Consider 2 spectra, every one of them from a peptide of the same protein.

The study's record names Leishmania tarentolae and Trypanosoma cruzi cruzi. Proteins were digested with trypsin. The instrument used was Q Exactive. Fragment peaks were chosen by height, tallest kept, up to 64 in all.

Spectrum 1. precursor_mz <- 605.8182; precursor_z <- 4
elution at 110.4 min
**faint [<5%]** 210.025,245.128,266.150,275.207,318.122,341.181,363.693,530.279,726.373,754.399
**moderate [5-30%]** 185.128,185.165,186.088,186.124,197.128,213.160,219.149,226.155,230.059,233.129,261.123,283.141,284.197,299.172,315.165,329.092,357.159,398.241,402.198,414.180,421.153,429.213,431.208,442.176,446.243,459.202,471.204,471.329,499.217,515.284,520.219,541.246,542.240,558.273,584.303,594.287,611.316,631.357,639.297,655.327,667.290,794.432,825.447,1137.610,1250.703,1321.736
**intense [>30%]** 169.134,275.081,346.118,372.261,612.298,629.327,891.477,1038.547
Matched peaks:
* 275.21 = y2 +KK
* 372.26 = y3 +P
* 471.33 = y4 +V
* 631.36 = y5 +C(cam)
* 794.43 = y6 +Y
* 891.48 = y7 +P
* 446.24 = y7^2
* 1038.55 = y8 +F
* 1137.61 = y9 +V
* 1250.70 = y10 +L
* 1321.74 = y11 +A
* 186.12 = b2 +GK
* 315.17 = b3 +E
* 402.20 = b4 +S
* 515.28 = b5 +L
* 629.33 = b6 +N
* 726.37 = b7 +P
* 363.69 = b7^2
* 825.45 = b8 +V
* 611.32 = b6-H2O
* 612.30 = b6-NH3
* 169.13 = internal-PV-CO
* 185.13 = internal-AL
* 185.17 = internal-LV-CO
* 186.09 = internal-NA
* 197.13 = internal-PV
* 213.16 = internal-LV
* 226.16 = internal-PK
* 233.13 = internal-PY-CO
* 245.13 = internal-FP
* 261.12 = internal-PY
* 275.08 = internal-C(cam)N
* 284.20 = internal-ALV
* 299.17 = internal-NAL
* 346.12 = internal-C(cam)NA
* 357.16 = internal-PVC(cam)
* 398.24 = internal-NALV
* 421.15 = internal-PYC(cam)
* 459.20 = internal-C(cam)NAL
* 471.20 = internal-NPVC(cam)
* 520.22 = internal-PYC(cam)V
* 542.24 = internal-PVC(cam)NA
* 655.33 = internal-PVC(cam)NAL
Putative peptide: GKESLNPVC(cam)NALVFPYC(cam)VPKK (prob. 0.99)

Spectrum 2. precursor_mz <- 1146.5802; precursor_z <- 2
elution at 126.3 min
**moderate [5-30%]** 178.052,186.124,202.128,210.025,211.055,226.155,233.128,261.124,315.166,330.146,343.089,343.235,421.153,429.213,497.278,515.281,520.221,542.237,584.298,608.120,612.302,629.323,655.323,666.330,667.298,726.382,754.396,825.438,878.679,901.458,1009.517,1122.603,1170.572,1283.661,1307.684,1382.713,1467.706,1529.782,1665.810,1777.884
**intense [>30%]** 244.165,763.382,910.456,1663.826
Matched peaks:
* 244.17 = y2 +PK
* 343.24 = y3 +V
* 666.33 = y5 +YC(cam)
* 763.38 = y6 +P
* 910.46 = y7 +F
* 1009.52 = y8 +V
* 1122.60 = y9 +L
* 1307.68 = y11 +NA
* 1467.71 = y12 +C(cam)
* 1663.83 = y14 +PV
* 1777.88 = y15 +N
* 186.12 = b2 +GK
* 315.17 = b3 +E
* 515.28 = b5 +SL
* 629.32 = b6 +N
* 726.38 = b7 +P
* 825.44 = b8 +V
* 1170.57 = b11 +C(cam)NA
* 1283.66 = b12 +L
* 1382.71 = b13 +V
* 1529.78 = b14 +F
* 226.16 = y2-H2O
* 497.28 = b5-H2O
* 612.30 = b6-NH3
* 233.13 = internal-PY-CO
* 261.12 = internal-PY
* 421.15 = internal-PYC(cam)
* 520.22 = internal-PYC(cam)V
* 542.24 = internal-PVC(cam)NA
* 655.32 = internal-PVC(cam)NAL
Putative peptide: GKESLNPVC(cam)NALVFPYC(cam)VPK (prob. 0.99)

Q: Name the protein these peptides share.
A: Uncharacterized protein (LtaPh_3663500, A0A640KWH9, Leishmania tarentolae).

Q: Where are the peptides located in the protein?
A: GKESLNPVCNALVFPYCVPK (138-157), GKESLNPVCNALVFPYCVPKK (138-158).

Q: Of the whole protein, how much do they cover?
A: They cover 21 of 185 residues (11%).